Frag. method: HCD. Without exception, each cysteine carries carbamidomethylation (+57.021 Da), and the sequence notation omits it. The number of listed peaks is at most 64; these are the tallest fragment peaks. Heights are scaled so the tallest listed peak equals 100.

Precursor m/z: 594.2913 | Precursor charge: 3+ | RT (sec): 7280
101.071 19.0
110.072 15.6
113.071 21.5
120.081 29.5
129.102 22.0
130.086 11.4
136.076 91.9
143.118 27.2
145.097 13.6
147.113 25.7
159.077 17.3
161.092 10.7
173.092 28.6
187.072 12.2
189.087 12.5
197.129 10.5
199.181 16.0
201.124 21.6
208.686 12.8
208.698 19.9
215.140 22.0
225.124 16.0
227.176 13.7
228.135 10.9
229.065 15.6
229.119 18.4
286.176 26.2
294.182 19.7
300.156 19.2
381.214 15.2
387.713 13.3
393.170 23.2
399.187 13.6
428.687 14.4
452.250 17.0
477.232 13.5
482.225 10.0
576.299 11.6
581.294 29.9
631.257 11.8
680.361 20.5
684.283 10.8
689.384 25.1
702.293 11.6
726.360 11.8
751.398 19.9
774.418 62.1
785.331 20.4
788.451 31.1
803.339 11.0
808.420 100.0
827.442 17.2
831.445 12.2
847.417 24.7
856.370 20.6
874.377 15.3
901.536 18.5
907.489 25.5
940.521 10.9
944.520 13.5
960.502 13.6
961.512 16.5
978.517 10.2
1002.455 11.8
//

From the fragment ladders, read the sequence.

From precursor m/z 594.2913 and charge 3+, the neutral mass comes to 1779.852 Da.

Take water plus a proton (19.018) as the start and read the y series from the C-terminus:
y1 147.113: +128.095 = K
y2 294.182: +147.069 = F
y3 381.214: +87.032 = S
y4 452.250: +71.036 = A
y5 581.294: +129.044 = E
y6 680.361: +99.067 = V
y7 751.398: +71.037 = A
y8 808.420: +57.022 = G
y9 907.489: +99.069 = V
y10 978.517: +71.028 = A
Subtract the last y ion from the whole peptide (MH+): 802.34 = a gap, not read here

b series | from N-terminus | start H+ (1.007):
b2 189.087: +188.080 = perhaps G + M, or S + T (order unknown)
b? 631.257: +442.170 = a gap, not read here
b? 702.293: +71.036 = A
b? 803.339: +101.046 = T
b? 874.377: +71.038 = A

What the steps support is <188.080><442.170>ATAVGAVEASFK; they leave the rest open.

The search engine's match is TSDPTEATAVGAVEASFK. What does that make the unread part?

TS accounts for the 188.080 gap (calc. 188.080).
DPTE accounts for the 442.170 gap (calc. 442.170).
Peptide mass: 1779.853 Da (calculated).

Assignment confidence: 99%
Assignments: 120.081 -> Imm-F | 129.102 -> y1-H2O | 130.086 -> y1-NH3 | 147.113 -> y1 | 161.092 -> a2 | 189.087 -> b2 | 228.135 -> int AVG | 294.182 -> y2 | 300.156 -> int AVE | 381.214 -> y3 | 399.187 -> int PTEA | 452.250 -> y4 | 581.294 -> y5 | 631.257 -> b6 | 680.361 -> y6 | 684.283 -> b7-H2O | 702.293 -> b7 | 751.398 -> y7 | 785.331 -> b8-H2O | 803.339 -> b8 | 808.420 -> y8 | 856.370 -> b9-H2O | 874.377 -> b9 | 907.489 -> y9 | 978.517 -> y10